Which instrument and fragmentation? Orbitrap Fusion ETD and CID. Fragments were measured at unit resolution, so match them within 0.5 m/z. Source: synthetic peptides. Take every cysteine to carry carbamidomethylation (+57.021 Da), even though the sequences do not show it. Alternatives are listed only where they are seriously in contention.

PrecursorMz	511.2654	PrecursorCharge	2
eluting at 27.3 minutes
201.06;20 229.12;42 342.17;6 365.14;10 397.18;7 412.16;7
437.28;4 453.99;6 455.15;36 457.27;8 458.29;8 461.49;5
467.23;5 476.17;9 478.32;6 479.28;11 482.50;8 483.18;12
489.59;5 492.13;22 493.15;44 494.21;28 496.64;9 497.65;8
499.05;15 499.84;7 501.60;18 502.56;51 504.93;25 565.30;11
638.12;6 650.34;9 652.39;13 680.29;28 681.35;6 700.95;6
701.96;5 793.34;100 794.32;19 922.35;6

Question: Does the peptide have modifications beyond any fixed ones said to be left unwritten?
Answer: Yes, it bears oxidation on M8.

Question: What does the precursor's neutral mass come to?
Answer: Multiplying (m/z − 1.00728) by 2 gives a neutral mass of 1020.516 Da.

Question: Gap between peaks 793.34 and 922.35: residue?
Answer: Observed 129.01, residue mass 129.04, matched to glutamate (E).

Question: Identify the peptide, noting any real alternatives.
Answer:
* VELDSIAM[Oxidation]K [0.99]

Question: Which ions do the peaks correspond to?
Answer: a2 = 201.06; b2 = 229.12; b3 = 342.17; y3 = 365.14; y7^2 = 397.18; b4 = 457.27; y4 = 478.32; precursor-18^2 = 502.56; y5 = 565.30; y6 = 680.29; y6 13C = 681.35; y7 = 793.34; y7 13C = 794.32; y8 = 922.35